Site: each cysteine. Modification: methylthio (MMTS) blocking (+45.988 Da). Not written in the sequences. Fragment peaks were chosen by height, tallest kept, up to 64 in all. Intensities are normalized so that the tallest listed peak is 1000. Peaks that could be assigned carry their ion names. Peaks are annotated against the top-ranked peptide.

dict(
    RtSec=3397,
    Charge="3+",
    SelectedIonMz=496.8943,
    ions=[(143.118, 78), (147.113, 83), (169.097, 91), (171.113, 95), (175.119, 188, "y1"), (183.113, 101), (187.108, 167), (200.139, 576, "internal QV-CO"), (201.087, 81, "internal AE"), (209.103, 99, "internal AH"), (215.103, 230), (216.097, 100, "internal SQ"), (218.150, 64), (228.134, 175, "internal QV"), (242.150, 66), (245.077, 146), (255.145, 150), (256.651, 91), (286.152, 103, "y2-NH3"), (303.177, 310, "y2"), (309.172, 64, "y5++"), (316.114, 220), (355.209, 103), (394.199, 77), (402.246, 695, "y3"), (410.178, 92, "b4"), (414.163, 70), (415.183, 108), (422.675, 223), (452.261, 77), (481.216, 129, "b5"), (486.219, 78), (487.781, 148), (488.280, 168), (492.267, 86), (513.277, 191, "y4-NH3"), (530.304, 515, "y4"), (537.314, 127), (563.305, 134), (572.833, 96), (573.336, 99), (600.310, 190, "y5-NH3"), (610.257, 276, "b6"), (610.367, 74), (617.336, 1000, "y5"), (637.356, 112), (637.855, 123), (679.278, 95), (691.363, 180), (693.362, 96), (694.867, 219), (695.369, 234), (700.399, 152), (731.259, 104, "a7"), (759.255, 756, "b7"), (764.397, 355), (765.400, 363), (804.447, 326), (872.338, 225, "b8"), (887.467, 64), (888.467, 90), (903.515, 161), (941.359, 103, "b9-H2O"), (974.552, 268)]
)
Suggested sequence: SNAHAECLSQVQR - 99%
Modifications: only the fixed ones
Formula: C58H97N21O21S2
Calculated monoisotopic mass: 1487.6609 Da
Mass error: +0.1 ppm
Bond coverage: 9 of 12
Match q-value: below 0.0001
Neutral mass: 1487.661 Da
Looks chimeric with: VDEAVAVLQAHHAK (3+), giving y1 147.113; b2 215.103; y2 218.150; y3 355.209; b4 415.183; y4 492.267; y5 563.305; y6 691.363; y7 804.447; y8 903.515; y9 974.552

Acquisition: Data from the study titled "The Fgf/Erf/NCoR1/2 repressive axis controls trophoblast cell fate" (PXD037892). The biological source of the sample is Mus musculus. Sample conditions: strain: TSGFP trophoblast stem cell line; material: trophoblast stem cells; genotype: Tbl1x-3xFlag overexpression; treatment: PD0325901; dose: 3 µM; extract: anti-FLAG co-immunoprecipitation of nuclear extract, on-bead digest; method: Orbitrap Fusion Lumos. Proteolytic enzyme: trypsin. The experiment used HCD for fragmentation.